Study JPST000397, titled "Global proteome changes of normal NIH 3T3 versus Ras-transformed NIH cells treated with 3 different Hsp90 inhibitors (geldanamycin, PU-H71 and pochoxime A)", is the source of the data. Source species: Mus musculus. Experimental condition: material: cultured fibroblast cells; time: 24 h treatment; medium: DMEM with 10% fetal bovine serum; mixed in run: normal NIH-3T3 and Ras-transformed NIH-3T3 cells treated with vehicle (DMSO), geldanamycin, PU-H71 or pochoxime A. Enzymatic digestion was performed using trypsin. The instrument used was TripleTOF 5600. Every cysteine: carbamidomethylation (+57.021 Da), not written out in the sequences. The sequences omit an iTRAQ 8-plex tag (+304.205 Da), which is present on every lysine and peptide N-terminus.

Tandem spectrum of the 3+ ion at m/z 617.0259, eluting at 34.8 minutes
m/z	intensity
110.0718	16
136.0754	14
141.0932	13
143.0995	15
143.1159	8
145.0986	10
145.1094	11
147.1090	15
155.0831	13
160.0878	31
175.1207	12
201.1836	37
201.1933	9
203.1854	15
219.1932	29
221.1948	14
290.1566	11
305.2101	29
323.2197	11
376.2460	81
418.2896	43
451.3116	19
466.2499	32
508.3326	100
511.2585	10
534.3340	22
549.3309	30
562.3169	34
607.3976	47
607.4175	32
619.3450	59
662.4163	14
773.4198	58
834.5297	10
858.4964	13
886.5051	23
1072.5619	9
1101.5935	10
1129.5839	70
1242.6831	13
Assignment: AWGPGLEGGIVGK (0.99)
Chemical formula: C71[13C]14H137N21[15N]2O22
Calculated mass: 1848.0719 Da
Precursor error: -8.7 ppm
Matched intensity: 56%
Protein match: Filamin-A (Flna, Q8BTM8)
Position in protein: 581-593
Organism: Mus musculus
Precursor neutral mass: 1848.056 Da
Fragment annotation:
110.0718	16	none
136.0754	14	none
141.0932	13	none
143.0995	15	none
143.1159	8	none
145.0986	10	none
145.1094	11	none
147.1090	15	none
155.0831	13	none
160.0878	31	none
175.1207	12	none
201.1836	37	none
201.1933	9	none
203.1854	15	none
219.1932	29	none
221.1948	14	none
290.1566	11	none
305.2101	29	cleaved tag
323.2197	11	none
376.2460	81	b1
418.2896	43	none
451.3116	19	y1
466.2499	32	none
508.3326	100	y2
511.2585	10	none
534.3340	22	a2
549.3309	30	none
562.3169	34	b2
607.3976	47	y3
607.4175	32	none
619.3450	59	b3
662.4163	14	none
773.4198	58	b5
834.5297	10	y6
858.4964	13	none
886.5051	23	b6
1072.5619	9	b8
1101.5935	10	a9
1129.5839	70	b9
1242.6831	13	b10